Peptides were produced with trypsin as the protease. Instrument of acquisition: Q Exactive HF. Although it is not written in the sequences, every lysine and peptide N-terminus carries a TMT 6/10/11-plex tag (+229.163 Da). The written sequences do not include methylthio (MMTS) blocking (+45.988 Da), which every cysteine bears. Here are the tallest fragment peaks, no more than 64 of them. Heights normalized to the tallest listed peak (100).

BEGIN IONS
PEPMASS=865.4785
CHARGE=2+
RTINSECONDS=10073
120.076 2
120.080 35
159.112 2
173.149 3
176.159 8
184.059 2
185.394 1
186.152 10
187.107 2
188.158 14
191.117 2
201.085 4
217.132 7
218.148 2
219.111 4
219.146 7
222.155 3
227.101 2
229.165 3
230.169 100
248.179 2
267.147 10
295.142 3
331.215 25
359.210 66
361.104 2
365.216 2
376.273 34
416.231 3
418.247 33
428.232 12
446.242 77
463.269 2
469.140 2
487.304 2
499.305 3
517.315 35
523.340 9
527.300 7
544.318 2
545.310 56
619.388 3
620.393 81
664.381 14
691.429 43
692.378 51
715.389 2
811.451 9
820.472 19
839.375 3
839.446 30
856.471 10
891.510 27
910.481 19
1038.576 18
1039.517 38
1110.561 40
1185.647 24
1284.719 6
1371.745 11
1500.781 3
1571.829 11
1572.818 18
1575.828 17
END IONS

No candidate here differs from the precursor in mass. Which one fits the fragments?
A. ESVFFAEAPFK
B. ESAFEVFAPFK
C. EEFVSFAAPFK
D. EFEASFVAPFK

Candidate A.

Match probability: 0.99
Assigned peaks:
| m/z | ion |
|---|---|
| 120.080 | F immonium |
| 159.112 | int SV-CO |
| 187.107 | int SV |
| 191.117 | int FA-CO |
| 201.085 | int AE |
| 219.111 | int FA |
| 230.169 | intact tag |
| 267.147 | int FF-CO |
| 295.142 | int FF |
| 331.215 | a1+ |
| 359.210 | b1+ |
| 376.273 | y1+ |
| 418.247 | a2+ |
| 428.232 | b2-H2O+ |
| 446.242 | b2+ |
| 517.315 | a3+ |
| 523.340 | y2+ |
| 527.300 | b3-H2O+ |
| 545.310 | b3+ |
| 620.393 | y3+ |
| 664.381 | a4+ |
| 691.429 | y4+ |
| 692.378 | b4+ |
| 811.451 | a5+ |
| 820.472 | y5+ |
| 839.446 | b5+ |
| 856.471 | precursor-H2O++ |
| 891.510 | y6+ |
| 910.481 | b6+ |
| 1038.576 | y7+ |
| 1039.517 | b7+ |
| 1110.561 | b8+ |
| 1185.647 | y8+ |
| 1284.719 | y9+ |
| 1371.745 | y10+ |